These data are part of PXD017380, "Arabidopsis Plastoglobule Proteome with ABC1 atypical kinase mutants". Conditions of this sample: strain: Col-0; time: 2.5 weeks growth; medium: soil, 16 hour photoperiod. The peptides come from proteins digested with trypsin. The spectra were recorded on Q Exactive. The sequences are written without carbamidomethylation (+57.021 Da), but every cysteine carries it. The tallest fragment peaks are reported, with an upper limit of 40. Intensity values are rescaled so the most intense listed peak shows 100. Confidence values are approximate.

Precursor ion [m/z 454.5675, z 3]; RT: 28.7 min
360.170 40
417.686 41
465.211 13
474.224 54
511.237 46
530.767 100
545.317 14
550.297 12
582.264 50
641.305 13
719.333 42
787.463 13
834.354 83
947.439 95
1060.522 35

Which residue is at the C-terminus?
K (lysine).

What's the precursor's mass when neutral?
Computed: 1360.681 Da. Method: (m/z − 1.00728) × 3.

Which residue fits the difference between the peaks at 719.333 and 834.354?
The gap amounts to 115.021; the matching residue is aspartate (D) at residue mass 115.027.

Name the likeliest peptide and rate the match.
TTVLLDHAGFCK (confidence 99%)

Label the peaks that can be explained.
511.237 -> y(4); 582.264 -> y(5); 719.333 -> y(6); 360.170 -> y(6)^2+; 834.354 -> y(7); 417.686 -> y(7)^2+; 947.439 -> y(8); 474.224 -> y(8)^2+; 1060.522 -> y(9); 530.767 -> y(9)^2+; 465.211 -> y(8)-18^2+